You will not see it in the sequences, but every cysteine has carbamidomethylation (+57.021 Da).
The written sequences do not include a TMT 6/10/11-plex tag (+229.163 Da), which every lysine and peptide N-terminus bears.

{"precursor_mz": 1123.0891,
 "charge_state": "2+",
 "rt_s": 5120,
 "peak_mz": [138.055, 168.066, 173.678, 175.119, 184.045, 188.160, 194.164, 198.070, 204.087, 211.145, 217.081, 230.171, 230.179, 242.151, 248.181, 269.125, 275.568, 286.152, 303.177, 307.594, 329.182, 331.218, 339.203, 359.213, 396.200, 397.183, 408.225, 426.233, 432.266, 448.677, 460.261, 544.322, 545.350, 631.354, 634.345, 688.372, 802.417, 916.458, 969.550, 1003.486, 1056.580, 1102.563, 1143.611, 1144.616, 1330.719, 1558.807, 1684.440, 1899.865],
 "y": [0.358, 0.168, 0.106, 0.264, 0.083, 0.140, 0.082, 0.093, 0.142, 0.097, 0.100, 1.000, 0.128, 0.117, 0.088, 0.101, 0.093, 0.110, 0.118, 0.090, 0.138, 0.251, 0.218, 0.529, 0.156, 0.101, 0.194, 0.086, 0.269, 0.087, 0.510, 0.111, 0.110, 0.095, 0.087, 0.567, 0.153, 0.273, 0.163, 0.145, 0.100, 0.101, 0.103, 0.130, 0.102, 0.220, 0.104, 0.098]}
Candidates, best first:
#1 ETIDNNSVSSPLQSLQQR (99%)
Chemical formula: C90[13C]4H158N27[15N]O35
Precursor error: +3.9 ppm
Explained intensity: 66%
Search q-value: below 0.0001
Protein: Eukaryotic translation initiation factor 3 subunit E (Eif3e, P60229)
Location: 194-211
Neutral mass: 2244.164 Da
Stretches of unproven order: I3-D4, P11-Q13, L15-Q16
Fragment ions:
175.119: y1
211.145: PL internal
230.171: tag ion
242.151: LQ internal
286.152: y2-NH3
303.177: y2
329.182: LQS internal
331.218: a1
339.203: PLQ internal
359.213: b1
426.233: SPLQ internal
432.266: a2
460.261: b2
544.322: y4
545.350: a3
631.354: y5
688.372: b4
802.417: b5
916.458: b6
969.550: y8
1003.486: b7
1056.580: y9
1102.563: b8
1143.611: y10
1144.616: y10 iso1

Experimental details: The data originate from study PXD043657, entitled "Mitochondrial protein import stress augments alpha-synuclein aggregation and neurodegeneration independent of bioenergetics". organism=Mus musculus. Sample conditions: material: spinal cord, Triton X-100 insoluble fraction; extract: 0.5% Triton X-100 insoluble fraction. The digest was prepared with trypsin. The mass spectrometer used for acquisition was Orbitrap Fusion Lumos.